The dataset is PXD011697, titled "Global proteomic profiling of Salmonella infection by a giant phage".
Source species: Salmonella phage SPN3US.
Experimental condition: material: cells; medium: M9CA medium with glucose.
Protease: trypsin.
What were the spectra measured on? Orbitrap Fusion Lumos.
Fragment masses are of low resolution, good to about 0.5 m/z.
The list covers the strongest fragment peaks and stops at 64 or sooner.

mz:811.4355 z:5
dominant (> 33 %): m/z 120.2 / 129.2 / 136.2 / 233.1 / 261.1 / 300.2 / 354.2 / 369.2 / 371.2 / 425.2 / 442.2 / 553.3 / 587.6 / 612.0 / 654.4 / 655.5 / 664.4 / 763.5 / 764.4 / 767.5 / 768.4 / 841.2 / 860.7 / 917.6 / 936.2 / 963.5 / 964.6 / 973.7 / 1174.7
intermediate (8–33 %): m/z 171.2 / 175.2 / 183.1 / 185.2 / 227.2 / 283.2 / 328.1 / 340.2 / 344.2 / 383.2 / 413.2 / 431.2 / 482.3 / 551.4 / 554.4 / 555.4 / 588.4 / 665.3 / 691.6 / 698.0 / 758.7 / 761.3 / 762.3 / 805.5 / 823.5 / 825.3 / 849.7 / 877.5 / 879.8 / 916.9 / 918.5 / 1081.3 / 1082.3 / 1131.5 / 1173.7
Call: (+42.01)-QEAALGAGAAHSEALNFIVNTILAQKPELSAQLTAIGHR (probable)
Modified residues: acetylation on the N-terminus | Chemical formula: C178H290N52O56 | Monoisotopic mass: 4052.1443 Da | Matched intensity: 42% | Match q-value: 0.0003 | Neutral mass: 4052.141 Da | Order not shown by the fragments: G6-V19, N20-T21, A24-E28, L29-Q32, G37-H38
Annotated peaks:
- 175.2: y1+
- 369.2: y3+
- 185.2: y3++
- 482.3: y4+
- 553.3: y5+
- 654.4: y6+
- 767.5: y7+
- 860.7: y16++
- 973.7: y18++
- 1081.3: y20++
- 171.2: b1+
- 300.2: b2+
- 371.2: b3+
- 442.2: b4+
- 555.4: b5+
- 963.5: b28+++
- 877.5: y8-H2O+
- 283.2: b2-NH3+
- 354.2: b3-NH3+
- 425.2: b4-NH3+
- 841.2: b17++ or y23+++
- 916.9: y25+++ or y17++
- 120.2: immonium F
- 655.5: y6+ isotope